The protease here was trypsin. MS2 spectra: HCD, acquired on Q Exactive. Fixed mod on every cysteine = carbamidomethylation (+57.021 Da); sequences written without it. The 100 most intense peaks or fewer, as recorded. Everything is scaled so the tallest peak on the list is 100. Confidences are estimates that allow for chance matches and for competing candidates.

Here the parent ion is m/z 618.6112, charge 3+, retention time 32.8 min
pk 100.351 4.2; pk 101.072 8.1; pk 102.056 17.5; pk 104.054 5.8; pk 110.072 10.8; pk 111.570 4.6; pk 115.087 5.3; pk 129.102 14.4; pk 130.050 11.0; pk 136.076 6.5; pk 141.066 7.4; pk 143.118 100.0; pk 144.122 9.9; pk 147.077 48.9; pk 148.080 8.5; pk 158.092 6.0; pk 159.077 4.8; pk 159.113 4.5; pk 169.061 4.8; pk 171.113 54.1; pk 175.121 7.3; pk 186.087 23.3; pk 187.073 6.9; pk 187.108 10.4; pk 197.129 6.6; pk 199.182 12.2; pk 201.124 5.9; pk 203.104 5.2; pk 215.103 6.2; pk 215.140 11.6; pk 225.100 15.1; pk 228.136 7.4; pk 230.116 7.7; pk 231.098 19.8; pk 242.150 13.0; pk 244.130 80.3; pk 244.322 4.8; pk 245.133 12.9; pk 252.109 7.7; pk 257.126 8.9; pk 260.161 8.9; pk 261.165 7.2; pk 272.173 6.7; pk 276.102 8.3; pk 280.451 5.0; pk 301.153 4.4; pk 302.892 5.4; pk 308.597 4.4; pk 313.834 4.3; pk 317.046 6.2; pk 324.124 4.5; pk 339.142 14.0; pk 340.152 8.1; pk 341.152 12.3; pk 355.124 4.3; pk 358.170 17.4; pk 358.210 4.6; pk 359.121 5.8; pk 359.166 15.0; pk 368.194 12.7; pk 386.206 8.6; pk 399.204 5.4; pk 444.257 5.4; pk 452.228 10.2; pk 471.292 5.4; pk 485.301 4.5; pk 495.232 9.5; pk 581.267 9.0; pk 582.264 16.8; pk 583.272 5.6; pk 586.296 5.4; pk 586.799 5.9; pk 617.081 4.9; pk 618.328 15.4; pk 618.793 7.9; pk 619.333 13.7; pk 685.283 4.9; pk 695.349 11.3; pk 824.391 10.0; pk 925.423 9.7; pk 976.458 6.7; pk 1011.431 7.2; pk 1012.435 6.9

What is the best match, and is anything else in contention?
AVANADENGSTELSHNPQ
Estimated probability: 0.99

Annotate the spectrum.
imm. Q at 101.072, imm. E at 102.056, imm. H at 110.072, y1-NH3 at 130.050, a2 at 143.118, a2 13C at 144.122, y1 at 147.077, y1 13C at 148.080, int AN-CO at 158.092, int AD-CO at 159.077, b2 at 171.113, int AN at 186.087, int AD at 187.073, int LS at 201.124, int TE-CO at 203.104, int SH at 225.100, int TE at 231.098, b3 at 242.150, y2 at 244.130, y2 13C at 245.133, int HN at 252.109, int ANA at 257.126, int SHN at 339.142, y3 at 358.170, int DEN at 359.121, int LSHN at 452.228, y4 at 495.232, y5 at 582.264, y5 13C at 583.272, y6 at 695.349, y7 at 824.391

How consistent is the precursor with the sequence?
Taking 618.6135 as the calculated m/z, the error equals -3.8 ppm.

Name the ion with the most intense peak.
Peak m/z 143.118 -> a2: the first 2 residues (AV), charge 1+, minus CO.

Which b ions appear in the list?
b2 and b3.

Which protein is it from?
BHLH domain-containing protein (AXG93_1154s2110, A0A176WTB0), residues 520 to 537 (not unique: other genes encoding it, 1).